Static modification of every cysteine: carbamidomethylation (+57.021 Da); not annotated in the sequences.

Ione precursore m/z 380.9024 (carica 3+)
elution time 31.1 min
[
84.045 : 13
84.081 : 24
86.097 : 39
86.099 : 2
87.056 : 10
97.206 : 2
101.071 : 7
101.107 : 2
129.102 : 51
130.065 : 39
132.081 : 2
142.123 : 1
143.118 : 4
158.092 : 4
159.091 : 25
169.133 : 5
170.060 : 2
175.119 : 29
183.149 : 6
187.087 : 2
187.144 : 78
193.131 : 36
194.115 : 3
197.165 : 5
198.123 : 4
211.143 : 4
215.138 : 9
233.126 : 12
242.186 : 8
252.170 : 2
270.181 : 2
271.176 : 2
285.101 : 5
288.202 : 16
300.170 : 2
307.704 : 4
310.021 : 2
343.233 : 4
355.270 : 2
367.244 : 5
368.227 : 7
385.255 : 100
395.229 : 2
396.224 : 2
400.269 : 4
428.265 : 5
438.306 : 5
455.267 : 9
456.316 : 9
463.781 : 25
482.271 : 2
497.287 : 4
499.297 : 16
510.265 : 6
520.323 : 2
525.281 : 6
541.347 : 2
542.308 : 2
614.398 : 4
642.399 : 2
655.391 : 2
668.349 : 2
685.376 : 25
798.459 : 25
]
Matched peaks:
y1 175.119
y2 288.202
y3 385.255
y3²⁺ 193.131
y4 499.297
y5 685.376
y6 798.459
y7²⁺ 463.781
y8²⁺ 520.323
b2 215.138
b3 343.233
b4 456.316
b5 642.399
y1-NH3 158.092
y2-NH3 271.176
y3-H2O 367.244
y3-NH3 368.227
y4-NH3 482.271
y5-NH3 668.349
y7-NH3²⁺ 455.267
b4-H2O 438.306
a2 187.144
a5 614.398
int PL-CO 183.149
int PL 211.143
int LK 242.186
int LW 300.170
int LKL 355.270
int KLW 428.265
int LKLW 541.347
int KLWN 542.308
imm K-NH3 84.081
imm L/I 86.097
imm N 87.056
imm K 101.107
imm W 159.091
Peptide: TLKLWNPLR
Assignment confidence: 99%
Lower-ranked matches: n/a
Molecular formula: C54H89N15O12 | Calculated mass: 1139.6815 Da | Share of listed intensity explained: 74% | Cleavages seen: 8 of 8 | Neutral mass: 1139.685 Da

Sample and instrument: Material from Homo sapiens was analysed. Sample details: strain: HEK293T; material: cells. The peptides result from digestion with trypsin. Spectra were acquired by HCD fragmentation.